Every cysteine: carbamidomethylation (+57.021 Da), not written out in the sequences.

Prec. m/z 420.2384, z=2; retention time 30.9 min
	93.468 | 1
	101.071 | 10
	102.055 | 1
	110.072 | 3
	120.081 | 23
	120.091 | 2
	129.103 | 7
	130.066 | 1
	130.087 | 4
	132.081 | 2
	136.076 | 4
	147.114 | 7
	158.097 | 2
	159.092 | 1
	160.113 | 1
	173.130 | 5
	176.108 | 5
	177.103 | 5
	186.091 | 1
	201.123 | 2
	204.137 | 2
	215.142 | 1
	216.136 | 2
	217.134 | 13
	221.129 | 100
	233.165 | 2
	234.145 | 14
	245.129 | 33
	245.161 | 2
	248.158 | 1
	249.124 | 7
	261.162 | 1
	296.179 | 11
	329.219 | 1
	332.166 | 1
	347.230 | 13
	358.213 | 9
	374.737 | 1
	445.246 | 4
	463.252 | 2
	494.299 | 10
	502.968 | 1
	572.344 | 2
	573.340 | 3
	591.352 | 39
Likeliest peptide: TFPFISK 99%
Chemical formula: C42H62N8O10
Calculated monoisotopic mass: 838.4589 Da
Precursor error: +4.0 ppm
Share of listed intensity explained: 86%
Bonds covered: 5 of 6
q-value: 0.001
Residues whose order the peaks leave open: T1-F2
Matched peaks: 120.08 -> immonium F, 129.10 -> y1-H2O, 130.09 -> y1-NH3, 147.11 -> y1, 173.13 -> internal-IS-CO, 201.12 -> internal-IS, 216.14 -> y2-H2O, 217.13 -> internal-FP-CO, 221.13 -> a2, 233.17 -> internal-FI-CO, 234.15 -> y2, 245.13 -> internal-FP, 249.12 -> b2, 261.16 -> internal-FI, 296.18 -> y5++, 329.22 -> y3-H2O, 347.23 -> y3, 358.21 -> internal-PFI, 445.25 -> internal-PFIS, 494.30 -> y4, 573.34 -> y5-H2O, 591.35 -> y5

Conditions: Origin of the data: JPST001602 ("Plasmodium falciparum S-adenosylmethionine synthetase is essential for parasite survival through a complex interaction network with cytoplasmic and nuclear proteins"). Sample conditions: organism: Plasmodium falciparum; strain: NF54; extract: streptavidin pull-down of biotinylated proteins; method: nanoLC-MS/MS Orbitrap Exploris 480 DDA positive mode. Digestion enzyme: trypsin. Dissociation method: HCD.